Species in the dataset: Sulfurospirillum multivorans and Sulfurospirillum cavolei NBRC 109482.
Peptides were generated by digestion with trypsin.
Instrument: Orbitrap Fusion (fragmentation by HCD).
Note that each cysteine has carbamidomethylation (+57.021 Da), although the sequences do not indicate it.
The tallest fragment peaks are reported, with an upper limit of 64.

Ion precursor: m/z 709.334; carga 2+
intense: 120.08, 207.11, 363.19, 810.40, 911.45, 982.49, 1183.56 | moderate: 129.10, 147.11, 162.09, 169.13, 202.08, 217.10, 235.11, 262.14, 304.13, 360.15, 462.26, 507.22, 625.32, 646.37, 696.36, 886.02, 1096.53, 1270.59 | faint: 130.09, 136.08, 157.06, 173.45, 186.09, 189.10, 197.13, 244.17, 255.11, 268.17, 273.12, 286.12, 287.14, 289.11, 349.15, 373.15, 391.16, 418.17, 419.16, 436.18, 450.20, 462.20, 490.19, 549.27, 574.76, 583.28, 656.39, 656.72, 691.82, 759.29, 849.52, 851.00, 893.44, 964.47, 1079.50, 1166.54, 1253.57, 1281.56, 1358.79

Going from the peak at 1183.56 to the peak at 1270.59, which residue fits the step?
The residue mass of serine (S) is 87.03, which matches the gap of 87.03.

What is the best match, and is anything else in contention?
FSSNATNAYVTDK
Certainty: 0.99

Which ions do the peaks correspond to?
120.08 = immonium F, 911.45 = y8, 363.19 = y3, 207.11 = a2, 810.40 = y7, 982.49 = y9, 1183.56 = y11, 235.11 = b2, 462.26 = y4, 625.32 = y5, 696.36 = y6, 1096.53 = y10, 217.10 = b2-H2O, 304.13 = b3-H2O, 262.14 = y2, 202.08 = int. SN, 1270.59 = y12, 129.10 = y1-H2O, 147.11 = y1, 507.22 = b5, 360.15 = int. SSNA, 273.12 = int. SNA, 1166.54 = y11-NH3, 136.08 = immonium Y, 287.14 = int. NAT, 255.11 = int. SNA-H2O, 419.16 = b4-NH3, 186.09 = int. NA, 349.15 = int. NAY, 450.20 = int. TNAY, 289.11 = int. SSN, 490.19 = b5-NH3, 964.47 = y9-H2O, 1079.50 = y10-NH3, 130.09 = y1-NH3, 418.17 = b4-H2O, 436.18 = b4, 893.44 = y8-H2O, 583.28 = y11-H2O++

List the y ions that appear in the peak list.
y1, y2, y3, y4, y5, y6, y7, y8, y9, y10, y11 and y12.